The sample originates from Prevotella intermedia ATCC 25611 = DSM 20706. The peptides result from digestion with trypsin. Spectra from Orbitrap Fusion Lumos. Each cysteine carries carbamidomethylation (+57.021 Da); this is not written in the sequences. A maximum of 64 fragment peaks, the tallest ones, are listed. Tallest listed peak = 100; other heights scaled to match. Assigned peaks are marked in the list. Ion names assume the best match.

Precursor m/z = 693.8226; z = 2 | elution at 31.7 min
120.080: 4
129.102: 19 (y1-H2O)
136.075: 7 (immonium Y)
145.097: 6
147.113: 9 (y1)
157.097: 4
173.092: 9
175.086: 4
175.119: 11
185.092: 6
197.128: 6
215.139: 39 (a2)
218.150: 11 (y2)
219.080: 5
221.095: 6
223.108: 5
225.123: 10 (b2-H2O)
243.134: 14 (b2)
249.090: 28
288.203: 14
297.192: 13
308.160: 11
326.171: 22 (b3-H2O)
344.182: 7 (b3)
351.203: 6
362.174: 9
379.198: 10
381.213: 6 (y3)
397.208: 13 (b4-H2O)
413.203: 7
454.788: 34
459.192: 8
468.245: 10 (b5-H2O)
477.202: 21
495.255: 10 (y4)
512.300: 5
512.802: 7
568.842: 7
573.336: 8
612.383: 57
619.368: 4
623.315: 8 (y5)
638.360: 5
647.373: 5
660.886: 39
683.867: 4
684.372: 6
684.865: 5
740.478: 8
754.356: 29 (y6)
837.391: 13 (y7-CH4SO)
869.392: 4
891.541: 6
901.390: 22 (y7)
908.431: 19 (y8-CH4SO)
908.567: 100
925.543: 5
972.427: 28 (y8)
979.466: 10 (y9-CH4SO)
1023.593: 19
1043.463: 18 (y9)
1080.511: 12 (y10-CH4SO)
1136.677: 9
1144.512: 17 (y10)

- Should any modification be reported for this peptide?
  Yes, as follows: oxidation on M6.

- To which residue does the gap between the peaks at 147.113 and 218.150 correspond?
  Measured gap 71.037 versus residue mass 71.037: a match to alanine (A).

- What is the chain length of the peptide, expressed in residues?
  It contains 12 residues.

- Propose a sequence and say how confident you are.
  ELTAAM[Oxidation]MQNYAK (very likely)
Probably co-isolated: M[Oxidation]TLDPAKPLLNR/2 at m/z 692.88, with y1 175.119, b2 249.090, b3 362.174, b4 477.202, y5 612.383, y6 740.478, y8 908.567, y9 1023.593, y10 1136.677